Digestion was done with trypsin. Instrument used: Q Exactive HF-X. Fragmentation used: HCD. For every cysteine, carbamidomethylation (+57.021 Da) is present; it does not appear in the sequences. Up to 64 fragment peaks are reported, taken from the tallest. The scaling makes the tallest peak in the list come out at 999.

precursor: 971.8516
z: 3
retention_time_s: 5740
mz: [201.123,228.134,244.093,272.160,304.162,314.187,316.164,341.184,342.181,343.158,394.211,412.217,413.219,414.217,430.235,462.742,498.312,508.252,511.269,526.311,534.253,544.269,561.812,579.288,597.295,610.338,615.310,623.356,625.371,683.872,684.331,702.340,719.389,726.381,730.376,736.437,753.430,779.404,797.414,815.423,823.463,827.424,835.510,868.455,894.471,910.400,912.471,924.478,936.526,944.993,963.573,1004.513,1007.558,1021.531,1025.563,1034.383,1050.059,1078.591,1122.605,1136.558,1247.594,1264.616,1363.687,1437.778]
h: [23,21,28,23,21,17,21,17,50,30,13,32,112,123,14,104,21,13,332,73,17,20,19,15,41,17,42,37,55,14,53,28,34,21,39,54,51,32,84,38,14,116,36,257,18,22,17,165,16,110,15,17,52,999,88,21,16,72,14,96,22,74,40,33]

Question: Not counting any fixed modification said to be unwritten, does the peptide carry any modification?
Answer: No.

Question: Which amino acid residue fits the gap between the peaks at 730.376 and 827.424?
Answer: A residue mass of 97.053, that of proline (P), matches the observed gap of 97.048.

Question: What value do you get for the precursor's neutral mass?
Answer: By the relation M = (m/z − 1.00728) × 3, M is 2912.533 Da.

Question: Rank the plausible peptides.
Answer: SLASAGGASLPLPPFAIVQDPPPPVTEER
How sure: 99%

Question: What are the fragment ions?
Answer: 1021.53 y9+, 511.27 y9++, 924.48 y8+, 414.22 y7++, 827.42 y7+, 413.22 PPFA internal, 944.99 y17++, 462.74 y8++, 1136.56 y10+, 1025.56 b12+, 797.41 b10-H2O+, 1264.62 y11+, 625.37 PPFAIV internal, 684.33 b9-H2O+, 1007.56 b12-H2O+, 342.18 PPF internal, 615.31 b8+, 597.30 b8-H2O+, 1363.69 y12+, 730.38 y6+, 815.42 b10+, 623.36 PLPPFA internal, 1437.78 b16+, 412.22 b5-H2O+, 343.16 VQD internal, 244.09 QD internal, 702.34 b9+, 201.12 b2+, 272.16 b3+, 1247.59 y11-NH3+, 316.16 PFA internal, 304.16 y2+, 228.13 VQ internal, 544.27 b7+, 894.47 b11-H2O+, 341.18 b4-H2O+, 1004.51 y9-NH3+, 534.25 y4+, 912.47 b11+, 1050.06 y19++, 1122.61 b13+, 430.24 b5+

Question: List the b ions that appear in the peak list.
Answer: b2, b3, b5, b7, b8, b9, b10, b11, b12, b13 and b16.

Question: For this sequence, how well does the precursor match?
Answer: The error is +1.6 ppm, given a calculated m/z of 971.8501.

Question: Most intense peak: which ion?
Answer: At m/z 1021.531 the ion is y9+, which denotes the last 9 residues (PPPPVTEER), charge 1+.